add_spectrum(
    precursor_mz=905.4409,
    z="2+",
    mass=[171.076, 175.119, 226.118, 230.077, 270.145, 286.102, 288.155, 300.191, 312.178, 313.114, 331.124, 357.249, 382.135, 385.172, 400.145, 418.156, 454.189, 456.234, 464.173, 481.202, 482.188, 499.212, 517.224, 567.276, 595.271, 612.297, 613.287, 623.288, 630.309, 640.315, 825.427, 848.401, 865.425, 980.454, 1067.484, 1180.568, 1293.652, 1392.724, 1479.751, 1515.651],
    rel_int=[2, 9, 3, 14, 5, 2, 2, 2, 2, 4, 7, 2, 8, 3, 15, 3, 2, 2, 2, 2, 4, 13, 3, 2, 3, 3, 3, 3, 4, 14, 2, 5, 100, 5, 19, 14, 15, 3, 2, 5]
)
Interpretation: NDTSVLISDPQPSGSHR, 0.99
Modified residues: none
Calculated monoisotopic mass: 1808.8653 Da
Mass error: +1.1 ppm
Share of listed intensity explained: 87%
Cleavages seen: 12 of 16
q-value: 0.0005
Neutral mass: 1808.867 Da
Order taken from the database: N1-D2, P10-Q11, P12-S13, G14-S15
Fragment matches:
  865.425 y8
  1067.484 y10
  400.145 b4-H2O
  1293.652 y12
  1180.568 y11
  230.077 b2
  640.315 y6
  499.212 b5-H2O
  175.119 y1
  331.124 b3
  848.401 y8-NH3
  980.454 y9
  270.145 internal TSV-H2O
  630.309 b6
  313.114 b3-H2O
  517.224 b5
  418.156 b4
  613.287 b6-NH3
  623.288 y6-NH3
  612.297 b6-H2O
  1392.724 y13
  226.118 internal PQ
  288.155 internal TSV
  300.191 internal SVL
  1479.751 y14
  312.178 y2
  456.234 y4

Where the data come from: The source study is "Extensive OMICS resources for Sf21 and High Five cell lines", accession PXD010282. Species listed for the study: Spodoptera frugiperda and Trichoplusia ni. Sample conditions: strain: Sf21; material: cells; extract: tryptic peptides, high pH reversed-phase prefractionated; method: MaxQuant Andromeda peak list, HCD FTMS. Digestion of the proteins employed trypsin. Processing: isotope clusters collapsed and converted to charge 1; other peaks left as measured.